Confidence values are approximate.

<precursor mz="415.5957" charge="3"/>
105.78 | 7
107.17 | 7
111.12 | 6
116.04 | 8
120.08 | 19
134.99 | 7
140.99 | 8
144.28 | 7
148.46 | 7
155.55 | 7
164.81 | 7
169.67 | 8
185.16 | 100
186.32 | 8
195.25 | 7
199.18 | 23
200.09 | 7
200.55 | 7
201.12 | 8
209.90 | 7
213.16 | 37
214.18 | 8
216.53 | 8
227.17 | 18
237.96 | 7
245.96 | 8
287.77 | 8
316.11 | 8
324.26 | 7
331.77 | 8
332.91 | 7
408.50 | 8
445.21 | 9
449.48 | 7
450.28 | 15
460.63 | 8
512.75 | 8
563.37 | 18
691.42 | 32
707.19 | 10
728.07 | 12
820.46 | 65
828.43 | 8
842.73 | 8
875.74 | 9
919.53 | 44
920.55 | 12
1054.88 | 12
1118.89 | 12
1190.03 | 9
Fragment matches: {"120.08": "F immonium", "185.16": "a2", "199.18": "internal LL-CO", "213.16": "b2", "227.17": "internal LL", "450.28": "y3", "563.37": "y4", "691.42": "y5", "820.46": "y6", "919.53": "y7"}
Likeliest peptide: VLLVEQLFRK
Match probability: 0.99
Matched intensity: 54%
Protein match: Interferon-induced helicase C domain-containing protein 1 (IFIH1, Q9BYX4)
Residues: 366-375
Measured neutral mass: 1243.765 Da

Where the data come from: Organism(s): Homo sapiens. Enzyme used for proteolysis: trypsin. Dissociation method: HCD.